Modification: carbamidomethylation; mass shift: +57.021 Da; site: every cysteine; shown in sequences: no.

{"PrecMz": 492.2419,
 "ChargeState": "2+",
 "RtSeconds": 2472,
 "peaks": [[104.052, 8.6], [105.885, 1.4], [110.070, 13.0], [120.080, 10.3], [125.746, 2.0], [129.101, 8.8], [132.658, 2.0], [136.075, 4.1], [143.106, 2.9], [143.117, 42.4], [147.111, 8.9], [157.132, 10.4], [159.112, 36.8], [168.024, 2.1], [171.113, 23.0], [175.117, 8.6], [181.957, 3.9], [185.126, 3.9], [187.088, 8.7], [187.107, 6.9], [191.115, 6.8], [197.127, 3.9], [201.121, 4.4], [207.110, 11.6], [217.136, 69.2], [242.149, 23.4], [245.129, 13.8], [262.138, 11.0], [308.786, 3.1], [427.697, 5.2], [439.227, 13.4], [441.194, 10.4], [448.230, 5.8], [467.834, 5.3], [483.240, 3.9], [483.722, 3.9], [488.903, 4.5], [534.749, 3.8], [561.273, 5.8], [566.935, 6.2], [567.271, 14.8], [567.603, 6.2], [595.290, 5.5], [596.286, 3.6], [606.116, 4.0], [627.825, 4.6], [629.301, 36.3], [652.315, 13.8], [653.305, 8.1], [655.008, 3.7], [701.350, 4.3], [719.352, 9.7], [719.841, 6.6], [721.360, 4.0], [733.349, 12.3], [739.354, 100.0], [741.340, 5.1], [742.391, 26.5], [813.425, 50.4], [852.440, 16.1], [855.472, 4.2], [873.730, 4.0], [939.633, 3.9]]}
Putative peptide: MLSGFLCR [99%]
Mods: only the fixed ones
Calculated mass: 982.4728 Da
Intensity explained: 34%
Stretches of unproven order: L6-C7
Peak assignments:
immonium M: 104.052
immonium F: 120.080
y1+: 175.117
a2+: 217.136
b2+: 245.129
y3+: 448.230
p-H2O++: 483.240
p-NH3++: 483.722
y4+: 595.290
y5+: 652.315
y6+: 739.354
y7+: 852.440

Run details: Conditions of this sample: run type: standard. The fragments were produced by HCD. No biological sample was used; the peptides were synthesised.